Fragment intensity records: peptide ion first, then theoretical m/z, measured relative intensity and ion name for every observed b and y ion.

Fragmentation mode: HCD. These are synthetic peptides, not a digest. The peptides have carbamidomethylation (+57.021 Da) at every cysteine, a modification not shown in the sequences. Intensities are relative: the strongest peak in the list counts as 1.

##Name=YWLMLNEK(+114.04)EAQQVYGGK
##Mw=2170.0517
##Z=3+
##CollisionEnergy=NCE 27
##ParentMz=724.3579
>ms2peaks
147.113 [0.17] <y1>
204.134 [0.08] <y2>
261.156 [0.44] <y3>
350.150 [0.86] <b2>
424.219 [0.43] <y4>
463.234 [0.24] <b3>
523.287 [0.13] <y5>
594.274 [0.06] <b4>
611.315 [0.13] <y10++>
651.346 [0.22] <y6>
675.836 [0.13] <y11++>
732.857 [0.25] <y12++>
779.405 [0.18] <y7>
789.400 [0.36] <y13++>
850.442 [0.38] <y8>
854.920 [0.56] <y14++>
911.462 [1.00] <y15++>
955.959 [0.11] <b14++>
979.484 [0.41] <y9>
1004.501 [0.15] <y16++>
1221.622 [0.13] <y10>

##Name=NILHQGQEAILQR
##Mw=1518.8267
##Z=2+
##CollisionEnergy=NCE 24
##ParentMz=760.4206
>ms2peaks
175.119 [0.12] <y1>
228.134 [0.33] <b2>
303.178 [0.07] <y2>
341.218 [0.16] <b3>
416.262 [0.21] <y3>
478.277 [0.36] <b4>
521.786 [0.01] <y9++>
529.346 [0.06] <y4>
590.315 [1.00] <y10++>
600.383 [0.11] <y5>
606.336 [0.34] <b5>
646.857 [0.91] <y11++>
663.357 [0.04] <b6>
703.399 [0.08] <y12++>
729.425 [0.08] <y6>
791.416 [0.04] <b7>
857.484 [0.06] <y7>
914.505 [0.55] <y8>
920.458 [0.06] <b8>
991.496 [0.04] <b9>
1042.564 [0.45] <y9>
1104.580 [0.10] <b10>
1179.623 [0.37] <y10>
1217.664 [0.04] <b11>
1292.707 [0.09] <y11>
1345.722 [0.05] <b12>

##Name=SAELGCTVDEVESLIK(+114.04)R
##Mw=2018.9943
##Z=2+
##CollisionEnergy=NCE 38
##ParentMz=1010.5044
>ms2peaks
159.076 [0.55] <b2>
175.119 [0.35] <y1>
288.119 [0.55] <b3>
417.257 [0.14] <y2>
530.341 [0.17] <y3>
730.457 [0.44] <y5>
859.500 [0.34] <y6>
958.568 [0.32] <y7>
1087.611 [0.48] <y8>
1202.638 [1.00] <y9>
1301.706 [0.30] <y10>
1402.754 [0.42] <y11>
1619.806 [0.43] <y13>

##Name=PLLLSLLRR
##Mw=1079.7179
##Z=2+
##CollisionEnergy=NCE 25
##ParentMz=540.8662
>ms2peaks
175.119 [1.00] <y1>
211.144 [0.36] <b2>
324.228 [0.34] <b3>
331.220 [0.04] <y2>
379.256 [0.06] <y6++>
435.798 [0.30] <y7++>
437.312 [0.12] <b4>
444.304 [0.07] <y3>
492.340 [0.10] <y8++>
524.344 [0.07] <b5>
557.388 [0.06] <y4>
637.428 [0.05] <b6>
644.420 [0.30] <y5>
757.504 [0.13] <y6>
870.588 [0.14] <y7>
906.614 [0.77] <b8>

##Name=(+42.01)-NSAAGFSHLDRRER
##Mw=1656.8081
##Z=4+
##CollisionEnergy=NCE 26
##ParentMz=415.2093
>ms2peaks
175.119 [0.07] <y1>
206.126 [0.06] <y4+++>
244.093 [0.03] <b2>
308.686 [0.14] <y4++>
327.849 [0.01] <y7+++>
356.860 [0.02] <y8+++>
405.883 [0.05] <y9+++>
422.741 [0.02] <y6++>
424.890 [0.33] <y10+++>
448.569 [1.00] <y11+++>
452.225 [0.06] <b12+++>
472.248 [0.21] <y12+++>
491.270 [0.03] <y7++>
501.259 [0.38] <y13+++>
534.786 [0.07] <y8++>
608.321 [0.03] <y9++>
616.364 [0.01] <y4>
636.831 [0.14] <y10++>
672.350 [0.20] <y11++>
707.869 [0.01] <y12++>

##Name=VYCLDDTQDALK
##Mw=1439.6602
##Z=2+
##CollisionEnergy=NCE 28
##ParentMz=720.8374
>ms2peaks
147.113 [0.10] <y1>
260.197 [0.06] <y2>
263.139 [0.36] <b2>
331.234 [0.10] <y3>
423.170 [0.50] <b3>
446.261 [0.09] <y4>
536.254 [0.03] <b4>
574.320 [0.07] <y5>
589.772 [0.44] <y10++>
651.281 [0.02] <b5>
671.303 [0.15] <y11++>
675.367 [0.19] <y6>
790.394 [0.26] <y7>
905.421 [1.00] <y8>
1018.505 [0.87] <y9>
1178.536 [0.89] <y10>
1341.599 [0.05] <y11>

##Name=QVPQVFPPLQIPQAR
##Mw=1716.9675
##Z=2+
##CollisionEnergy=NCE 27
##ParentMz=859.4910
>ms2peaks
175.119 [0.02] <y1>
228.134 [0.09] <b2>
325.187 [0.39] <b3>
453.246 [0.03] <b4>
471.267 [0.18] <y4>
510.303 [0.21] <y9++>
552.314 [0.07] <b5>
583.838 [0.03] <y10++>
584.352 [0.05] <y5>
699.382 [0.13] <b6>
712.410 [0.03] <y6>
745.928 [0.90] <y13++>
795.462 [0.02] <y14++>
796.435 [0.01] <b7>
922.547 [0.08] <y8>
1019.600 [1.00] <y9>
1166.668 [0.32] <y10>
1247.715 [0.01] <b11>
1265.736 [0.10] <y11>
1393.795 [0.01] <y12>
1490.848 [0.13] <y13>

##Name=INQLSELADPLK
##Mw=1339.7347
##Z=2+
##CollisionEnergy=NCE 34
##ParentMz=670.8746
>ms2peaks
147.113 [0.15] <y1>
228.134 [0.31] <b2>
260.197 [0.06] <y2>
356.193 [0.44] <b3>
357.250 [1.00] <y3>
469.277 [0.05] <b4>
472.277 [0.18] <y4>
543.314 [0.20] <y5>
656.398 [0.19] <y6>
685.352 [0.02] <b6>
785.440 [0.14] <y7>
872.472 [0.76] <y8>
985.556 [0.37] <y9>
1081.552 [0.02] <b10>
1113.615 [0.13] <y10>
1227.658 [0.07] <y11>